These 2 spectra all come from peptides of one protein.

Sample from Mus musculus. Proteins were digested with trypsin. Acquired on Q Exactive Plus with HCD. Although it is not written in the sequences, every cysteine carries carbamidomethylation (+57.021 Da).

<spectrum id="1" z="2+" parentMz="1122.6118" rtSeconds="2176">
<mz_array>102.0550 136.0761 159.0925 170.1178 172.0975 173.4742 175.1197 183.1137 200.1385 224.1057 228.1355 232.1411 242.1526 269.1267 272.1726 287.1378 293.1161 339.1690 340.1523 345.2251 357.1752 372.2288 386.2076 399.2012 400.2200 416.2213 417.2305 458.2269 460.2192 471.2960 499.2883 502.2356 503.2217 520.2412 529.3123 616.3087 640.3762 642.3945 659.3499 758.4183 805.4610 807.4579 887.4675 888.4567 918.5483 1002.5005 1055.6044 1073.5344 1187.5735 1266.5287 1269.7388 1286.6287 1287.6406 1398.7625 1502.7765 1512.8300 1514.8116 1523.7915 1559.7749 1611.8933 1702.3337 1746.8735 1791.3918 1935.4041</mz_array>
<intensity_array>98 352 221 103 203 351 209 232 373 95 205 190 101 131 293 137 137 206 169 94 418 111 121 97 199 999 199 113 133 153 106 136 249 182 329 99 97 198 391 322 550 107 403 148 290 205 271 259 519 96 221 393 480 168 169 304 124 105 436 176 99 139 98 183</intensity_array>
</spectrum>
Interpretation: QVEYLVNEK[hydroxyisobutyryl]HIYLLPSGR
Match confidence: 0.90
Labelled peaks:
- 805.4610: y7+
- 357.1752: b3+
- 200.1385: a2+
- 136.0761: imm. Y
- 529.3123: y5+
- 1512.8300: y12+
- 918.5483: y8+
- 1055.6044: y9+
- 503.2217: b4-NH3+
- 1269.7388: y10+
- 175.1197: y1+
- 339.1690: b3-H2O+
- 228.1355: b2+
- 642.3945: y6+
- 232.1411: y2+
- 520.2412: b4+
- 1611.8933: y13+
- 340.1523: b3-NH3+
- 293.1161: EY internal
- 502.2356: b4-H2O+
- 458.2269: NEK[hydroxyisobutyryl] internal
- 102.0550: imm. E
- 399.2012: y4-NH3+

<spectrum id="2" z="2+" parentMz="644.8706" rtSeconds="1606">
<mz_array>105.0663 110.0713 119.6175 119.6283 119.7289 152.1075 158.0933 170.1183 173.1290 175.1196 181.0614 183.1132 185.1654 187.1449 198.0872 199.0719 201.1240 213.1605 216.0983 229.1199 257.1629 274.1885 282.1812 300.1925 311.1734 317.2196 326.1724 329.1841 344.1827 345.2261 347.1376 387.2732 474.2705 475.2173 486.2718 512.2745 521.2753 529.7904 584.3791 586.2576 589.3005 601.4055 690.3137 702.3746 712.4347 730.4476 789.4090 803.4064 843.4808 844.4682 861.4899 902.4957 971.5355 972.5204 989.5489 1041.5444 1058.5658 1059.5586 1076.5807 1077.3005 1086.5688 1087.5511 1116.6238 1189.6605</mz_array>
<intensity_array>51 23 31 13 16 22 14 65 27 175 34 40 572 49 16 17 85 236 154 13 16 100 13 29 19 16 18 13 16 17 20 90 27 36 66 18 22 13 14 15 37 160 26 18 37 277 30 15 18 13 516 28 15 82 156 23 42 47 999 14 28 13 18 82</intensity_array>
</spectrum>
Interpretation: VLSQMEK[hydroxyisobutyryl]IVR
Match confidence: 0.90
Labelled peaks:
- 1076.5807: y8+
- 185.1654: a2+
- 861.4899: y6+
- 730.4476: y5+
- 213.1605: b2+
- 175.1196: y1+
- 601.4055: y4+
- 989.5489: y7+
- 216.0983: SQ internal
- 274.1885: y2+
- 387.2732: y3+
- 201.1240: LS internal
- 972.5204: y7-NH3+
- 1189.6605: y9+
- 486.2718: y7-H2O++
- 1059.5586: y8-NH3+
- 1058.5658: y8-H2O+
- 183.1132: LS-H2O internal
- 712.4347: y5-H2O+
- 300.1925: b3+
- 173.1290: LS-CO internal
- 347.1376: SQM internal
- 311.1734: LSQ-H2O internal
- 326.1724: EK[hydroxyisobutyryl]-H2O internal
- 843.4808: y6-H2O+
- 344.1827: EK[hydroxyisobutyryl] internal
- 257.1629: y2-NH3+
- 198.0872: SQ-H2O internal
- 971.5355: y7-H2O+
- 584.3791: y4-NH3+
- 158.0933: y1-NH3+
- 529.7904: y8-H2O++
- 844.4682: y6-NH3+
- 329.1841: LSQ internal
- 282.1812: b3-H2O+

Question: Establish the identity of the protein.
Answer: Aspartate aminotransferase, cytoplasmic (Got1, P05201).

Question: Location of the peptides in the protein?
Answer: VLSQMEKIVR (284-293), QVEYLVNEKHIYLLPSGR (370-387).

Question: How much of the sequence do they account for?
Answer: 28/413 residues (7%).